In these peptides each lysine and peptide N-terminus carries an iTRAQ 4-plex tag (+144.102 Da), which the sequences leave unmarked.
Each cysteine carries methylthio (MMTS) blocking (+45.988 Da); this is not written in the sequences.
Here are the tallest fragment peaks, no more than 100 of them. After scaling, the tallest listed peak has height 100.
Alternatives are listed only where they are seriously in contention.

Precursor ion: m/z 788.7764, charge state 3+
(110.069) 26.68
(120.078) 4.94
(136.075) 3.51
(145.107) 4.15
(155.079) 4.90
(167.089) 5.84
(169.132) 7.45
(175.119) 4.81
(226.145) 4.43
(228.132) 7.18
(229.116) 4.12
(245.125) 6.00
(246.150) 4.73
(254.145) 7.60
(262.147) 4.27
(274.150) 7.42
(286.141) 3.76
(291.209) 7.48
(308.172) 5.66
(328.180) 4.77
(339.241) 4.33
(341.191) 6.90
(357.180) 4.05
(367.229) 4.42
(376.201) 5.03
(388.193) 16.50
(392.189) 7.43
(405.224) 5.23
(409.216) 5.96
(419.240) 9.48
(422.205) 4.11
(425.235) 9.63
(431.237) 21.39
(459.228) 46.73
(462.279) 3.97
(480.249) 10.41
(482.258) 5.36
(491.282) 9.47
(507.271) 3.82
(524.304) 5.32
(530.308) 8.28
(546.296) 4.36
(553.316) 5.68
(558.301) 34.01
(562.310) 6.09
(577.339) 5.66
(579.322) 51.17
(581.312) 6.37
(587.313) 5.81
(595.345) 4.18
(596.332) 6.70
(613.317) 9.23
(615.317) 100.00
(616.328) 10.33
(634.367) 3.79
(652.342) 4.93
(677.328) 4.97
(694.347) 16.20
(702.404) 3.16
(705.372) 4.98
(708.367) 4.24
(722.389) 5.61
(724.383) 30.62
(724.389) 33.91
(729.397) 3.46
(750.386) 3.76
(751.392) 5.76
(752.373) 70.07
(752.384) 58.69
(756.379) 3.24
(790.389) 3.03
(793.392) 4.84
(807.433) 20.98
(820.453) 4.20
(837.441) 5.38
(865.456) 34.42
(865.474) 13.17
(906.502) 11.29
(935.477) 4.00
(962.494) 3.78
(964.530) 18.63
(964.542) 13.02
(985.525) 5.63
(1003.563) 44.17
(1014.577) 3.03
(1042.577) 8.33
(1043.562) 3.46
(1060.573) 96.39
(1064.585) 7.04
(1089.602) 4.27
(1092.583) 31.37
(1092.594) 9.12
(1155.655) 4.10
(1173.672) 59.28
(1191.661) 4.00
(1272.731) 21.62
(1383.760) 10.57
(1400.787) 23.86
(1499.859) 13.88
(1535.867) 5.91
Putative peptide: ENAVGHIVQVIGPVIDVAFSR, confident, 99%
Mods: only the fixed ones | Molecular formula: C104[13C]3H174N29[15N]O30 | Mass error: -0.4 ppm | Explained intensity: 68% | Species: Acidithiobacillus ferrooxidans | Measured neutral mass: 2363.307 Da
Peak labels: y1 at 175.119, y2 at 262.147, y3 at 409.216, y4 at 480.249, y5 at 579.322, y6 at 694.347, y7 at 807.433, y8 at 906.502, y9 at 1003.563, y10 at 1060.573, y11 at 1173.672, y12 at 1272.731, y13 at 1400.787, y14 at 1499.859, b1 at 274.150, b2 at 388.193, b3 at 459.228, b4 at 558.301, b5 at 615.317, b6 at 752.384, b7 at 865.456, b8 at 964.530, b9 at 1092.594, b10 at 1191.661, b10(2+) at 596.332, y2-NH3 at 245.125, y3-NH3 at 392.189, y5-NH3 at 562.310, y6-NH3 at 677.328, y10-H2O at 1042.577, y10-NH3 at 1043.562, y11-H2O at 1155.655, y13-NH3 at 1383.760, a3 at 431.237, a4 at 530.308, a6 at 724.383, internal-VQ at 228.132, internal-ID at 229.116, internal-DVA at 286.141, internal-GHI at 308.172, internal-PVID at 425.235, internal-PVIDV at 524.304, internal-PVIDVA at 595.345, immonium H at 110.069, immonium F at 120.078, tag ion at 145.107

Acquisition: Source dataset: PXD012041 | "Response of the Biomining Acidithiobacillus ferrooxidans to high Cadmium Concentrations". The sample originates from Acidithiobacillus ferrooxidans ATCC 53993. The protease here was trypsin. The mass spectrometer was TripleTOF 5600.